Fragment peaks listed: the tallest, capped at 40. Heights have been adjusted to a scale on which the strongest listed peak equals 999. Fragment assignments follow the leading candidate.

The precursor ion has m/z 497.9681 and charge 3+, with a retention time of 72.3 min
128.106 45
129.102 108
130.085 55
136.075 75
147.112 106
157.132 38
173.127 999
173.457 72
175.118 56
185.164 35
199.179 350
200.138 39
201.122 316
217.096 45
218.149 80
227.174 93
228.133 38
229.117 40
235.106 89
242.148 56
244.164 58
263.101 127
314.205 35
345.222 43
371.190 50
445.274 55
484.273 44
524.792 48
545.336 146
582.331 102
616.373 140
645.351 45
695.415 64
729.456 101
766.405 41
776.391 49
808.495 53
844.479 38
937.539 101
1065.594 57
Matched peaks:
y1 +K	147.112
y2 +A	218.149
y4 +NI	445.274
y5 +H	582.331
y6 +I	695.415
y7 +L	808.495
y8 +E	937.539
y9 +Q	1065.594
b2 +TV	201.122
b3 +L	314.205
y1-H2O	129.102
y1-NH3	130.085
y2-H2O	200.138
y9-NH3^2+	524.792
a2	173.127
LI-CO internal	199.179
LI internal	227.174
NI internal	228.133
IQ internal	242.148
IQE internal	371.190
LIQE internal	484.273
Top candidate: TVLIQELIHNIAK
Match confidence: confident, 99%
Other contenders: n/a
Mass error: +0.3 ppm | Cleavages seen: 10 of 12 | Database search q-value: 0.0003

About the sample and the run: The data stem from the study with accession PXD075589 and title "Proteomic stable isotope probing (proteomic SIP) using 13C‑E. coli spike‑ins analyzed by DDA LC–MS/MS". Recorded for this sample: organism: mouse gut microbiome with Escherichia coli spike-in; material: feces peptides spiked with E. coli peptides; treatment: 13C-labeled E. coli peptide spike-in; dose: 50 atom% 13C. Digestion of the proteins employed trypsin. The peptide ions were fragmented by HCD; the mass spectrometer was Orbitrap Fusion.